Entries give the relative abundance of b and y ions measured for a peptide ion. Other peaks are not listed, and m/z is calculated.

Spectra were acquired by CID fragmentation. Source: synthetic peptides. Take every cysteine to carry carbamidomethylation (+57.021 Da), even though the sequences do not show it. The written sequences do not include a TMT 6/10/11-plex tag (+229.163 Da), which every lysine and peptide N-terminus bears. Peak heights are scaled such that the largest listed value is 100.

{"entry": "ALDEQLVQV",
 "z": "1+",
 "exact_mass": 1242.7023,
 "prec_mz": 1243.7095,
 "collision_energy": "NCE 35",
 "moz": [414.291, 529.318, 658.361, 786.419, 899.504, 998.572, 1126.631],
 "rel_int": [2.0, 19.0, 9.0, 27.0, 57.0, 100.0, 58.0],
 "ion": ["b2", "b3", "b4", "b5", "b6", "b7", "b8"]}

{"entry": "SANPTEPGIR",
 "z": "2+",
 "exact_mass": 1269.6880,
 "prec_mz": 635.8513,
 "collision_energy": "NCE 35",
 "moz": [317.202, 388.239, 442.277, 502.282, 571.320, 599.335, 672.367, 700.383, 769.420, 829.425, 883.463, 954.500, 983.500, 1096.584],
 "rel_int": [7.0, 8.0, 100.0, 27.0, 2.0, 2.0, 3.0, 8.0, 20.0, 85.0, 8.0, 7.0, 4.0, 6.0],
 "ion": ["b1", "b2", "y4", "b3", "y5", "b4", "y6", "b5", "y7", "b6", "y8", "y9", "b8", "b9"]}

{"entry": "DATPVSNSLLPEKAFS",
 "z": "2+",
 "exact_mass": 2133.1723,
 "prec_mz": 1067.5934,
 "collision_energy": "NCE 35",
 "moz": [345.197, 416.234, 517.282, 681.413, 713.403, 800.435, 810.456, 906.019, 907.509, 914.478, 941.538, 1001.510, 1015.072, 1020.593, 1114.594, 1133.677, 1220.709, 1227.678, 1334.752, 1421.784, 1453.774, 1520.852, 1617.905, 1718.953, 1789.990],
 "rel_int": [9.0, 10.0, 28.0, 13.0, 12.0, 5.0, 3.0, 31.0, 100.0, 9.0, 33.0, 21.0, 19.0, 19.0, 24.0, 7.0, 10.0, 57.0, 7.0, 15.0, 6.0, 1.0, 32.0, 3.0, 5.0],
 "ion": ["b1", "b2", "b3", "y4", "b5", "b6", "y5", "b13^2", "y6", "b7", "b14^2", "b8", "b15^2", "y7", "b9", "y8", "y9", "b10", "y10", "y11", "b12", "y12", "y13", "y14", "y15"]}

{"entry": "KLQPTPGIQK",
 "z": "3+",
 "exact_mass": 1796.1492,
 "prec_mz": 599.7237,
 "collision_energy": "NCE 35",
 "moz": [252.671, 294.218, 309.213, 350.760, 376.276, 386.250, 414.789, 436.774, 463.315, 485.300, 504.334, 513.839, 562.366, 587.428, 590.876, 617.418, 647.418, 674.440, 700.512, 711.448, 771.493, 828.571, 872.540, 925.624, 969.593, 1026.671, 1210.736],
 "rel_int": [1.0, 7.0, 1.0, 13.0, 20.0, 43.0, 100.0, 2.0, 13.0, 5.0, 38.0, 96.0, 4.0, 8.0, 24.0, 9.0, 18.0, 19.0, 7.0, 12.0, 100.0, 25.0, 6.0, 1.0, 34.0, 18.0, 1.0],
 "ion": ["y2^2", "b1^2", "y3^2", "b2^2", "y1", "y5^2", "b3^2", "y6^2", "b4^2", "y7^2", "y2", "b5^2", "b6^2", "b1", "b7^2", "y3", "b8^2", "y4", "b2", "b9^2", "y5", "b3", "y6", "b4", "y7", "b5", "y9"]}

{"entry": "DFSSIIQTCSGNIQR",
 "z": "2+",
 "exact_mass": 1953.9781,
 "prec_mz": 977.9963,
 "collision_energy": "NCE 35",
 "moz": [303.178, 345.197, 416.262, 417.698, 492.266, 530.305, 532.251, 579.298, 587.326, 588.793, 645.335, 666.330, 674.358, 688.851, 732.367, 779.414, 805.901, 834.389, 892.498, 935.436, 1020.556, 1063.495, 1121.604, 1176.579, 1281.635, 1289.663, 1368.667, 1376.695, 1425.688, 1463.727, 1539.731, 1610.796, 1652.815, 1780.874],
 "rel_int": [3.0, 37.0, 5.0, 2.0, 21.0, 7.0, 2.0, 26.0, 14.0, 3.0, 2.0, 59.0, 19.0, 3.0, 8.0, 81.0, 3.0, 32.0, 90.0, 76.0, 46.0, 81.0, 17.0, 100.0, 9.0, 28.0, 7.0, 36.0, 6.0, 38.0, 12.0, 49.0, 11.0, 23.0],
 "ion": ["y2", "b1", "y3", "y7^2", "b2", "y4", "y9^2", "b3", "y5", "y10^2", "y11^2", "b4", "y6", "y12^2", "y13^2", "b5", "y14^2", "y7", "b6", "y8", "b7", "y9", "b8", "y10", "b9", "y11", "b10", "y12", "b11", "y13", "b12", "y14", "b13", "b14"]}

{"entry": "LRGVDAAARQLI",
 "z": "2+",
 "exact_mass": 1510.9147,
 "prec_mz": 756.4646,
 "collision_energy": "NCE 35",
 "moz": [343.254, 371.732, 429.246, 456.777, 492.295, 499.355, 529.346, 556.377, 570.346, 585.341, 600.383, 634.375, 655.445, 671.420, 690.917, 742.457, 770.472, 841.509, 857.484, 912.546, 956.552, 983.584, 1013.574, 1267.743],
 "rel_int": [8.0, 2.0, 3.0, 16.0, 3.0, 9.0, 16.0, 4.0, 27.0, 3.0, 3.0, 20.0, 9.0, 4.0, 38.0, 94.0, 100.0, 2.0, 4.0, 2.0, 3.0, 4.0, 12.0, 1.0],
 "ion": ["b1", "y7^2", "y8^2", "b7^2", "b8^2", "b2", "y4", "b3", "b9^2", "y11^2", "y5", "b10^2", "b4", "y6", "b11^2", "y7", "b5", "b6", "y8", "b7", "y9", "b8", "y10", "b10"]}

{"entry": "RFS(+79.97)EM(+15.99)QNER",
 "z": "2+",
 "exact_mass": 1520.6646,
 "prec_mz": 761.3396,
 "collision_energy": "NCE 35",
 "moz": [304.162, 386.271, 418.204, 488.712, 495.173, 533.340, 546.263, 552.741, 568.708, 609.762, 674.284, 693.298, 700.338, 822.341, 829.381, 976.416, 989.339, 1104.475, 1136.408, 1218.518, 1347.560],
 "rel_int": [8.0, 54.0, 15.0, 2.0, 2.0, 36.0, 32.0, 3.0, 3.0, 8.0, 22.0, 100.0, 38.0, 82.0, 43.0, 19.0, 34.0, 12.0, 17.0, 5.0, 50.0],
 "ion": ["y2", "b1", "y3", "b5^2", "y7^2", "b2", "y4", "b6^2", "y8^2", "b7^2", "b8^2", "y5", "b3", "y6", "b4", "b5", "y7", "b6", "y8", "b7", "b8"]}

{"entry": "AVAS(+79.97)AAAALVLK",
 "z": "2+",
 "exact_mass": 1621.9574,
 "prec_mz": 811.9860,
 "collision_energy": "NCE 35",
 "moz": [301.207, 376.276, 400.276, 471.313, 489.360, 493.334, 576.833, 588.428, 612.352, 638.311, 661.886, 701.512, 709.348, 772.549, 780.385, 843.586, 851.423, 914.624, 922.460, 985.661, 1035.544, 1134.612, 1152.659, 1223.696, 1247.696, 1322.765],
 "rel_int": [7.0, 24.0, 10.0, 8.0, 19.0, 1.0, 3.0, 20.0, 2.0, 2.0, 1.0, 13.0, 7.0, 100.0, 21.0, 15.0, 7.0, 10.0, 10.0, 28.0, 12.0, 11.0, 4.0, 4.0, 10.0, 2.0],
 "ion": ["b1", "y1", "b2", "b3", "y2", "y8^2", "y9^2", "y3", "y10^2", "b4", "y11^2", "y4", "b5", "y5", "b6", "y6", "b7", "y7", "b8", "y8", "b9", "b10", "y9", "y10", "b11", "y11"]}

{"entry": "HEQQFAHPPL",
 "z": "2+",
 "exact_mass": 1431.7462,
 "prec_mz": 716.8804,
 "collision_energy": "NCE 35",
 "moz": [229.155, 326.207, 367.229, 450.232, 463.266, 485.751, 496.272, 554.280, 602.807, 624.330, 651.333, 681.372, 752.389, 899.457, 937.489, 970.494, 1066.532, 1107.553, 1204.606],
 "rel_int": [12.0, 58.0, 2.0, 3.0, 2.0, 2.0, 3.0, 25.0, 15.0, 2.0, 16.0, 1.0, 3.0, 5.0, 1.0, 23.0, 1.0, 100.0, 1.0],
 "ion": ["y2", "y3", "b1", "b5^2", "y4", "b6^2", "b2", "b7^2", "b8^2", "b3", "b9^2", "y6", "b4", "b5", "y8", "b6", "y9", "b7", "b8"]}

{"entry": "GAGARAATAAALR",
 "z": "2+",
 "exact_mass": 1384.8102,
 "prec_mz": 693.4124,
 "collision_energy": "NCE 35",
 "moz": [358.229, 478.777, 486.287, 514.802, 549.815, 550.320, 606.357, 642.388, 673.399, 744.436, 1027.585, 1098.622, 1099.633, 1211.706],
 "rel_int": [8.3, 16.7, 16.7, 33.3, 83.3, 50.0, 91.7, 25.0, 25.0, 41.7, 16.7, 33.3, 16.7, 100.0],
 "ion": ["b2", "b9^2", "b4", "y11^2", "b11^2", "y12^2", "b12^2", "b5", "y7", "y8", "b10", "b11", "y12", "b12"]}

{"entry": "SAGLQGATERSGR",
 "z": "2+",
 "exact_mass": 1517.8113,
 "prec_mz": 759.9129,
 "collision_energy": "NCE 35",
 "moz": [317.202, 319.172, 353.186, 388.239, 388.704, 417.215, 445.261, 475.274, 481.244, 558.345, 600.830, 601.815, 604.316, 644.346, 672.857, 686.403, 743.425, 776.401, 814.462, 833.422, 915.510, 961.481, 1044.552, 1074.565, 1131.587, 1200.653, 1202.624, 1287.685, 1344.707],
 "rel_int": [11.9, 31.0, 2.4, 14.3, 4.8, 7.1, 14.3, 33.3, 2.4, 26.2, 11.9, 21.4, 9.5, 21.4, 78.6, 40.5, 100.0, 4.8, 16.7, 14.3, 9.5, 9.5, 52.4, 9.5, 4.8, 11.9, 2.4, 4.8, 19.0],
 "ion": ["b1", "y3", "y6^2", "b2", "y7^2", "y8^2", "b3", "y4", "y9^2", "b4", "b10^2", "y12^2", "y5", "b11^2", "b12^2", "b5", "b6", "y7", "b7", "y8", "b8", "y9", "b9", "y10", "y11", "b10", "y12", "b11", "b12"]}